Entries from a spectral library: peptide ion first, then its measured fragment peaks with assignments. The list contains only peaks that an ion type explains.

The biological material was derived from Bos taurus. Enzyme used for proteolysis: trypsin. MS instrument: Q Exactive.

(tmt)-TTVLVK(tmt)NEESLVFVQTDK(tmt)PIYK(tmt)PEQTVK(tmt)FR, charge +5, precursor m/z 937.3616
120.081 149 F immonium
136.076 183 Y immonium
175.119 186 y1
230.170 999 intact tag
331.217 97 b1
504.313 66 y6(2+)
531.334 88 b3
550.878 69 b6(2+)
644.420 111 b4
672.418 97 b8(2+)
736.938 100 b9(2+)
743.490 70 b5
774.483 352 y13(3+)
780.456 122 b10(2+)
836.996 186 b11(2+)
877.523 60 y10(2+)
886.532 198 b12(2+)
907.188 64 b18(3+)
933.745 79 precursor-H2O(5+)
933.950 215 precursor-NH3(5+)
934.148 437 precursor-NH3(5+) isotope
934.348 391 precursor-NH3(5+) 2nd isotope
934.549 382 precursor-NH3(5+) 3rd isotope
960.065 103 b13(2+)
982.592 156 y12(2+)
1161.228 59 y13(2+)
1181.670 104 b17(2+)
1233.719 134 y8
Match confidence: highly likely, 90%